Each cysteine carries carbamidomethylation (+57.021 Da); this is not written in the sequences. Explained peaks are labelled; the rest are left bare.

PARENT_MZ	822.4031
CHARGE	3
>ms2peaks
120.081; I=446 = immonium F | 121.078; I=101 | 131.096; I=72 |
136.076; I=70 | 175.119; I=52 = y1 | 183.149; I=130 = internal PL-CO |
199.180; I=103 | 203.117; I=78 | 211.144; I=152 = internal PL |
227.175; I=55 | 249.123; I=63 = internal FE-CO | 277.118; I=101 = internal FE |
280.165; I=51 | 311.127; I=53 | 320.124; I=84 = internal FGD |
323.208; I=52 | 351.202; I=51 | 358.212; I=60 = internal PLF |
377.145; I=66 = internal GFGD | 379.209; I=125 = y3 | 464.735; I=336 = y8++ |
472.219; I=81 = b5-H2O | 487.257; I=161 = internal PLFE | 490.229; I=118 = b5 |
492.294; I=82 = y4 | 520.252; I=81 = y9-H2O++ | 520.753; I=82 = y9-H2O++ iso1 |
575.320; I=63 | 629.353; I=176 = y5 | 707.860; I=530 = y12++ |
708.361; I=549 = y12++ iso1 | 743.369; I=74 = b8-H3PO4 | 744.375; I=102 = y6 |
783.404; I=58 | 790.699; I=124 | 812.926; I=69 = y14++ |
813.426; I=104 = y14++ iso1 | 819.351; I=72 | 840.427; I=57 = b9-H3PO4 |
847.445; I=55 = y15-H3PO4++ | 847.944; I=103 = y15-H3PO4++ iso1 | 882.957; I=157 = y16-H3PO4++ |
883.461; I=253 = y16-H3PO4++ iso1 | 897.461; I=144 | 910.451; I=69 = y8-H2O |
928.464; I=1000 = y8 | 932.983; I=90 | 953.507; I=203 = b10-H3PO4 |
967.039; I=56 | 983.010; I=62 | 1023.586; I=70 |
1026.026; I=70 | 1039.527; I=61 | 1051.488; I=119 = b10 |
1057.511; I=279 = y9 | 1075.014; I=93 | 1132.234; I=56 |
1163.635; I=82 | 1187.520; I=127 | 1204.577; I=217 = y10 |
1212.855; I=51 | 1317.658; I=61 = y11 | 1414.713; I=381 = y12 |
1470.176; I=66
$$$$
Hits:
#1 LGFGDLAS[Phospho]PLPLFEPSDHLGFR - near certain
Chemical formula: C112H166N27O34P | Calculated mass: 2464.1828 Da | Mass error: +1.9 ppm | Explained intensity: 77% | Taxon: Arabidopsis thaliana | Stretches of unproven order: L1-D5, L6-S8, P9-L10, P15-S16, G20-F21

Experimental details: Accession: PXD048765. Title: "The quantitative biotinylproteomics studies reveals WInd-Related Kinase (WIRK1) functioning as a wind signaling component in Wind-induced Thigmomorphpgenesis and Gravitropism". Organism of origin: Arabidopsis thaliana. Aerial tissue urea extraction, streptavidin enrichment of biotinylproteins, SDS-PAGE in-gel trypsin digestion, streptavidin enrichment of biotinylpeptides, C18 nanoLC, Orbitrap Fusion Lumos, HCD, data-dependent acquisition. Sample details: material: aerial parts; treatment: wind 4 m/s for 5 min; genotype: MKK1-TurboID transgenic. MS/MS acquired on Orbitrap Fusion Lumos.